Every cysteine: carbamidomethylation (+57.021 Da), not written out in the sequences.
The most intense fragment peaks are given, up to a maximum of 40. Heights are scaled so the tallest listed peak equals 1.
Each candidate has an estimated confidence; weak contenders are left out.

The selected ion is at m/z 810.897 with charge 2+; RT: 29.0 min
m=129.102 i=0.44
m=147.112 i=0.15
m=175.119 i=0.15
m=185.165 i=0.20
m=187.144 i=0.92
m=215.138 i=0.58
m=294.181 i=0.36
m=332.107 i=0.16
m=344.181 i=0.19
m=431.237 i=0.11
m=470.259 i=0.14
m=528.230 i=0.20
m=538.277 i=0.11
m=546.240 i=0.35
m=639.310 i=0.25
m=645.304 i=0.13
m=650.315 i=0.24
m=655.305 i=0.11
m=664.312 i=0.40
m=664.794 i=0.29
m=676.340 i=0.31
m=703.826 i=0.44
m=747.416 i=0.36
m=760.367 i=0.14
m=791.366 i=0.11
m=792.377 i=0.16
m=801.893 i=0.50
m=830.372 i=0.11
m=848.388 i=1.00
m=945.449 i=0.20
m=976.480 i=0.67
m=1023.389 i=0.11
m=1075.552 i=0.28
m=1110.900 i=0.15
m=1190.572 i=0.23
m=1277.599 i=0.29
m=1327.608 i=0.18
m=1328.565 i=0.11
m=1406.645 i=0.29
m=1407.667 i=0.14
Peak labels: 129.10 y1-H2O | 147.11 y1 | 187.14 a2 | 215.14 b2 | 294.18 y2 | 332.11 int(ESD) | 344.18 b3 | 431.24 y3 | 528.23 b5-H2O | 538.28 y10 2+ | 546.24 b5 | 639.31 y12 2+ | 645.30 b6 | 655.31 b13-H2O 2+ | 664.31 b13 2+ | 676.34 y6 | 703.83 y13 2+ | 760.37 y14 2+ | 791.37 y7 | 801.89 prec-H2O 2+ | 830.37 y8-H2O | 848.39 y8 | 945.45 b9 | 976.48 y9 | 1075.55 y10 | 1277.60 y12 | 1327.61 b13 | 1406.65 y13
Proposed sequence: TLESDVKGDTSGHFK
Confidence: very strong
Not ruled out: none in contention
Protein: Annexin (100113651, A0A7M7GD71) | Protein's organism: Nasonia vitripennis | Precursor neutral mass: 1619.779 Da | Order taken from the database: S4-D5, T10-G12

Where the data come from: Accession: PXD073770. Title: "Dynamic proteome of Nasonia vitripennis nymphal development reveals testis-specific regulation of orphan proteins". The sample comes from Nasonia vitripennis. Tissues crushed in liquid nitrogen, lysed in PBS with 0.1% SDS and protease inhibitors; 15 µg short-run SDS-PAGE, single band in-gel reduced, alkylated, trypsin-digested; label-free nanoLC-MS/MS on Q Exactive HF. Enzyme used for proteolysis: trypsin. Instrument for these spectra: Q Exactive HF.